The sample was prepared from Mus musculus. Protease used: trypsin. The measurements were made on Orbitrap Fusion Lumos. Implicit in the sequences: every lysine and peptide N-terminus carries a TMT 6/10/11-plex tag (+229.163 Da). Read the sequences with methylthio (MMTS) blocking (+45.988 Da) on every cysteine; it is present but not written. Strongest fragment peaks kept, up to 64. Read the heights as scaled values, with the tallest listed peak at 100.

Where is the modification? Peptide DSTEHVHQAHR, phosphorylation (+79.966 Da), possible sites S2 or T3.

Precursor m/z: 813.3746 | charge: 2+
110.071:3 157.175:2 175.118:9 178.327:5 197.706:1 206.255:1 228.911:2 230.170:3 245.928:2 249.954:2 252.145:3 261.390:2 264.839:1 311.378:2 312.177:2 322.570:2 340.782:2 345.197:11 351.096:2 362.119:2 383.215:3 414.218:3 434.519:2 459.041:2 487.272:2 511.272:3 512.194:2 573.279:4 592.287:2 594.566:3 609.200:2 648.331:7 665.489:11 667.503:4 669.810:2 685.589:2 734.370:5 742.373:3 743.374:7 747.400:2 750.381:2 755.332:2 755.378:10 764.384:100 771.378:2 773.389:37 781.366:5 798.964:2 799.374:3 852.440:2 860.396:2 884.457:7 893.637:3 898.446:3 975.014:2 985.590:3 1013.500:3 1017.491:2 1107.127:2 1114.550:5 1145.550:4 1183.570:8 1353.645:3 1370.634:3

The site is S2: DS(+79.97)TEHVHQAHR. The observation of b2 at 512.194 and y9 at 1114.550 is consistent with S2 and inconsistent with T3.

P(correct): 0.99
Labelled peaks:
764.384,precursor-98^2
345.197,b1
175.118,y1
1183.570,y10-98
648.331,y5
884.457,y7
1114.550,y9
781.366,b5-98
1145.550,b8-98
573.279,b8-98^2
1013.500,y8
511.272,y4
110.071,imm. H
414.218,b2-98
1353.645,b10-98
383.215,y3
230.170,intact tag
592.287,y10-98^2
747.400,y6
1017.491,b7-98
312.177,y2
512.194,b2